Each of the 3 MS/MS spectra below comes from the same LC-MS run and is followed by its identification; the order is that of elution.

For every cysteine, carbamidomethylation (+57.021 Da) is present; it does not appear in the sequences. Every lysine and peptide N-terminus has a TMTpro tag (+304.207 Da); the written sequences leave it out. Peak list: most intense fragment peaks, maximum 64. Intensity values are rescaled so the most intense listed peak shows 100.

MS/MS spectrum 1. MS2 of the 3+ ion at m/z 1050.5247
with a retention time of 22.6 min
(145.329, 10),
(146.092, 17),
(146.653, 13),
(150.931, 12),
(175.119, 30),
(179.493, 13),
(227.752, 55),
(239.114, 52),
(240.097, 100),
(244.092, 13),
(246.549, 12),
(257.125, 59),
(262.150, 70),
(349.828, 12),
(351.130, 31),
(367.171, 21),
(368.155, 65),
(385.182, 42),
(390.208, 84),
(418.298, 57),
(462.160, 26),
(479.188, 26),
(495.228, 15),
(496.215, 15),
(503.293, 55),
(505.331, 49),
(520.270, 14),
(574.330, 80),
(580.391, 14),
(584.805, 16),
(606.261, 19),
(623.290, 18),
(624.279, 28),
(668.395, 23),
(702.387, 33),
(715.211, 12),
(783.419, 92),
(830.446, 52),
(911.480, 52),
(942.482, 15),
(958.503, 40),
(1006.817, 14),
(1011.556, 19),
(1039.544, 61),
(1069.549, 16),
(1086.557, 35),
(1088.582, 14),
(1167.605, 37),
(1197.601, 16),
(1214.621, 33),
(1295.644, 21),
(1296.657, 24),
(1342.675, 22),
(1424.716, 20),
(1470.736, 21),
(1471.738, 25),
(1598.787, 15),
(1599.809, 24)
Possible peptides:
1. LSYDQQQQQQQQQQQQQQALQSR, 99%
Modified residues: only the fixed ones
Theoretical neutral mass: 3148.5571 Da
Intensity explained: 61%
Measured neutral mass: 3148.552 Da
Identified fragments:
b4 783.419
y3 390.208
y5 574.330
y2 262.150
b6 1039.544
internal-QQ 257.125
b1 418.298
y4 503.293
y7 830.446
b5 911.480
b2 505.331
internal-QQQ 385.182
y8 958.503
b7 1167.605
y9 1086.557
y10 1214.621
y6 702.387
y1 175.119
y12 isotope 1471.738
b8 isotope 1296.657
b3 668.395
y11 1342.675
b8 1295.644
y12 1470.736
y10-NH3 1197.601
y13 1598.787
internal-DQ 244.092

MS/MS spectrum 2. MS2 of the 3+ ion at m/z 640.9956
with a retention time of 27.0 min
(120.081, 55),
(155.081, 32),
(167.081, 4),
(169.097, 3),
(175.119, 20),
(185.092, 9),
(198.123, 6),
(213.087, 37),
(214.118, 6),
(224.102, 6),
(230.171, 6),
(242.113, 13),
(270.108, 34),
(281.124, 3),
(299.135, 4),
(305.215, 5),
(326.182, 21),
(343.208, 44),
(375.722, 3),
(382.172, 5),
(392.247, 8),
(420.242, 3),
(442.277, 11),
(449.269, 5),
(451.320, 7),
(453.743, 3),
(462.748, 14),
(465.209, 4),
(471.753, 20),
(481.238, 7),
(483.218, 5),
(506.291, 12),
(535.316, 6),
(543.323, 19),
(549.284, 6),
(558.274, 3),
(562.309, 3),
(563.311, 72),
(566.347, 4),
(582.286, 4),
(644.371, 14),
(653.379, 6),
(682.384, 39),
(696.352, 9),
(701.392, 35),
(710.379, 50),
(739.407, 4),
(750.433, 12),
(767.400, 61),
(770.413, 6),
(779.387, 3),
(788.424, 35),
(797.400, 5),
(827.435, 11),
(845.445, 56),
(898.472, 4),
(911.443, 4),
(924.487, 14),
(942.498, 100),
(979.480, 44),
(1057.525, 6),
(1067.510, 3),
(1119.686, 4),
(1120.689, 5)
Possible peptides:
1. SGGGFGPDPGSGTTVPAR, 99%
Modified residues: only the fixed ones
Theoretical neutral mass: 1919.9662 Da
Intensity explained: 87%
Measured neutral mass: 1919.965 Da
Identified fragments:
y10 942.498
b4 563.311
b6 767.400
y9 845.445
immonium F 120.081
b5 710.379
b8 979.480
y3 343.208
a5 682.384
internal-PD 213.087
y8 788.424
y7 701.392
internal-GPD 270.108
internal-GP 155.081
y3-NH3 326.182
y10++ 471.753
y1 175.119
y5 543.323
y10-H2O 924.487
y6 644.371
y10-H2O++ 462.748
internal-PGS 242.113
b3 506.291
y9-H2O 827.435
y4 442.277
internal-PD-CO 185.092
b1 392.247
y11 1057.525
internal-PGS-H2O 224.102
y8-H2O 770.413
a4 535.316
tag ion 305.215
b2 449.269
internal-PGSG 299.135
a6 739.407
internal-PA 169.097

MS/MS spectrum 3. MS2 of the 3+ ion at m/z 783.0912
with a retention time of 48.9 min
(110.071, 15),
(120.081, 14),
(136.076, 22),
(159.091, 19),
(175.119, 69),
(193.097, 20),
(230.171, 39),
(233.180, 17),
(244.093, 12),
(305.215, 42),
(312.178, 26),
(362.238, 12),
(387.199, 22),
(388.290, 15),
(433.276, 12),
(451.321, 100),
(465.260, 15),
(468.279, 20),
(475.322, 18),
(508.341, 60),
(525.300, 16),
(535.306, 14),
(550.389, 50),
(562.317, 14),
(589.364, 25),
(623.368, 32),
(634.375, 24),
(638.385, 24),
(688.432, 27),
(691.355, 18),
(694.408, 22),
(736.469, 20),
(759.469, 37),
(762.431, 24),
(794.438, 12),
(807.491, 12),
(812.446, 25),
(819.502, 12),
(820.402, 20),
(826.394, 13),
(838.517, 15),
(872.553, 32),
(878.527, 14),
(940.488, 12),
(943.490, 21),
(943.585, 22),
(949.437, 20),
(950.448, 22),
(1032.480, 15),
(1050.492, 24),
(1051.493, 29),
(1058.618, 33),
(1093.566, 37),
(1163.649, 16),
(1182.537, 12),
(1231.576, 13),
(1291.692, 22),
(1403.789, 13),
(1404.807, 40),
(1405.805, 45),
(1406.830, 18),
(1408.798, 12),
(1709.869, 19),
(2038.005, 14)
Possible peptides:
1. YGISSMIQSQEKPDR, 99%
Modified residues: only the fixed ones
Theoretical neutral mass: 2346.2499 Da
Intensity explained: 22%
Measured neutral mass: 2346.252 Da
Identified fragments:
y1 175.119
tag ion 305.215
b5 812.446
b3 638.385
y8 1291.692
y3 387.199
immonium Y 136.076
b6 943.490
b1 468.279
y12 1709.869
b2 525.300
y14++ 940.488
b5-H2O 794.438
y4 819.502

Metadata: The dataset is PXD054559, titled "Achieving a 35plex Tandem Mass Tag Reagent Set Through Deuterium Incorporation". The sample under study is from Homo sapiens. The sample: material: cells. Digestion enzyme: trypsin. How were the ions fragmented? By HCD.